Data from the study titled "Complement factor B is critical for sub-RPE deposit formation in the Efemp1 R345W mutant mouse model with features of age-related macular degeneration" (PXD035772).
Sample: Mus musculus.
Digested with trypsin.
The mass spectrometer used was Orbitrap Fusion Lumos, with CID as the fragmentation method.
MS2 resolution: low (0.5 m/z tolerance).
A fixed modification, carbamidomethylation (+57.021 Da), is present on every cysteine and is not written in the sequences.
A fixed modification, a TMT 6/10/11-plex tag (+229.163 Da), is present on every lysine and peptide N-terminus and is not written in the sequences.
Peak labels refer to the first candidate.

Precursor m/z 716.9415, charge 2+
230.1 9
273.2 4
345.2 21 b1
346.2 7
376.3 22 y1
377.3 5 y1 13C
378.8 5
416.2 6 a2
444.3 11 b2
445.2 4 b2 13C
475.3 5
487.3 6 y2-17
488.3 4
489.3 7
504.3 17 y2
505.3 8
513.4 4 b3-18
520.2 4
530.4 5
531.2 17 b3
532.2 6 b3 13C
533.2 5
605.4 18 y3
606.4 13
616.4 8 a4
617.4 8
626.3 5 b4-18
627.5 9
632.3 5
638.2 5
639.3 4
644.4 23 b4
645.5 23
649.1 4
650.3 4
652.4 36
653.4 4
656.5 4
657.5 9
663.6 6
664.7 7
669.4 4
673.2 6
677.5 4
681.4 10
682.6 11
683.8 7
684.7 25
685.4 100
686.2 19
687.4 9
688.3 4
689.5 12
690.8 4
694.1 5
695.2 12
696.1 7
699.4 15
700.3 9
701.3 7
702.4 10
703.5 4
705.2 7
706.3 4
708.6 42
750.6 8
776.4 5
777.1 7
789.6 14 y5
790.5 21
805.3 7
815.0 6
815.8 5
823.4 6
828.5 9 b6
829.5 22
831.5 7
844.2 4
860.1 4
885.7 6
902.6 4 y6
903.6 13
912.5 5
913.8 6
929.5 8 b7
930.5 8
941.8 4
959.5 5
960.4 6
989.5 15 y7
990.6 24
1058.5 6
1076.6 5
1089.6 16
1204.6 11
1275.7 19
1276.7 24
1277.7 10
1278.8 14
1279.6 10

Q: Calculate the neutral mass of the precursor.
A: Using (m/z − 1.00728) × 2, the mass is 1431.868 Da.

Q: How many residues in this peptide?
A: Peptide length = 9 residues.

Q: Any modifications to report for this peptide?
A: None.

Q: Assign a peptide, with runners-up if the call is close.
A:
1) DVSLALTQK (99%)

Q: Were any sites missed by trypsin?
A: None present.

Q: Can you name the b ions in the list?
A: b1, b2, b3, b4, b6 and b7.